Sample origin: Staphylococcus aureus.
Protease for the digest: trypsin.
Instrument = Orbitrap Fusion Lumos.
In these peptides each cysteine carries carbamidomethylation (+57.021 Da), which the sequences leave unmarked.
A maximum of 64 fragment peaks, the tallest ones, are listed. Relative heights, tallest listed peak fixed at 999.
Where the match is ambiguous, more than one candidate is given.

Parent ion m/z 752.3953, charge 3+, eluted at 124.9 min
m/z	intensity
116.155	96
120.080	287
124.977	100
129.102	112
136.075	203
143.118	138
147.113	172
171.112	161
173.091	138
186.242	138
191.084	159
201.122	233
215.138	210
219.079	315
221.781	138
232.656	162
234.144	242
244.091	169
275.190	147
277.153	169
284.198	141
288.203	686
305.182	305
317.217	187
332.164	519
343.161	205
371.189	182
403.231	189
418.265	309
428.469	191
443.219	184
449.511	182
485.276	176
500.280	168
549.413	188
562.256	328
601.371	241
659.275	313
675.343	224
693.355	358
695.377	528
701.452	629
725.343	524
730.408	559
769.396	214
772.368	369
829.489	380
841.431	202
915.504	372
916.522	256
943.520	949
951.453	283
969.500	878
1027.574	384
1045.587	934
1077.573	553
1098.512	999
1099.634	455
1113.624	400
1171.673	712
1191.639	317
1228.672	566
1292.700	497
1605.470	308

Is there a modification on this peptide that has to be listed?
Negative.

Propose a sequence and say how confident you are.
CLQAADILAADGINVEVVDLR 99%

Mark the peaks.
* 288.203 = y_2
* 403.231 = y_3
* 601.371 = y_5
* 730.408 = y_6
* 829.489 = y_7
* 943.520 = y_8
* 1113.624 = y_10
* 1228.672 = y_11
* 659.275 = b_6
* 772.368 = b_7
* 485.276 = y_4-NH3
* 244.091 = int(ADG)
* 343.161 = int(NVE)

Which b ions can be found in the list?
b6 and b7.

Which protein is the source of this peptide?
Pyruvate dehydrogenase E1 component subunit beta (bfmBAB, A0AAJ4YUR9), residues 217 to 237 (shared; other genes: 6).

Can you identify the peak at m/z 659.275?
m/z 659.275 is assigned as b_6, that is, the first 6 residues (CLQAAD), charge 1+.